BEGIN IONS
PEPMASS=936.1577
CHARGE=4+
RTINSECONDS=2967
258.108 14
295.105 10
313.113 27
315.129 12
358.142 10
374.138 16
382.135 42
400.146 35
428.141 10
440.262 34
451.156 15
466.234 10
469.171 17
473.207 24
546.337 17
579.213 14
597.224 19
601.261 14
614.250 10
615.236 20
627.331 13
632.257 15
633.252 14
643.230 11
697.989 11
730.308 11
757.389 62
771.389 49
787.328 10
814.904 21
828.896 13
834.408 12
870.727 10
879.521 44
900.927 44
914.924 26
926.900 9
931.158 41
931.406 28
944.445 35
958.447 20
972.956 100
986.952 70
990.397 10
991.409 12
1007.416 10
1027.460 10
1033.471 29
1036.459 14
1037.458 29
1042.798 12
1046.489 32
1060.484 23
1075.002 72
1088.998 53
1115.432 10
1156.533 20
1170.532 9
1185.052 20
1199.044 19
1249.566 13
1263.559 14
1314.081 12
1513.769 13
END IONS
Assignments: 258.108 (internal QE) | 313.113 (b4-NH3) | 315.129 (internal QEG) | 358.142 (internal PME) | 400.146 (b5-NH3) | 440.262 (y8++) | 546.337 (y5) | 614.250 (b7-H2O) | 615.236 (b7-NH3) | 627.331 (y12++) | 632.257 (b7) | 757.389 (y14++) | 814.904 (y15++) | 879.521 (y8) | 900.927 (y17++) | 958.447 (y18++) | 986.952 (y19++) | 1037.458 (y29+++) | 1060.484 (y20++) | 1088.998 (y21++) | 1170.532 (y22++) | 1199.044 (y23++) | 1263.559 (y24++) | 1513.769 (y14)
Candidate sequences:
1. QGSGSSQPMEVQEGYGFGS[Formyl]GDDPYSSAEPHVSGVKR, 25%
Precursor neutral mass: 3740.602 Da

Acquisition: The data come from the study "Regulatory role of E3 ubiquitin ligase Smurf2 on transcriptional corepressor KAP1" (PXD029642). The sample analysed here came from Homo sapiens. Experimental condition: strain: HEK293T; material: cells; genotype: FLAG-KAP1 overexpression. The digesting enzyme was trypsin. These are HCD spectra acquired on Q Exactive.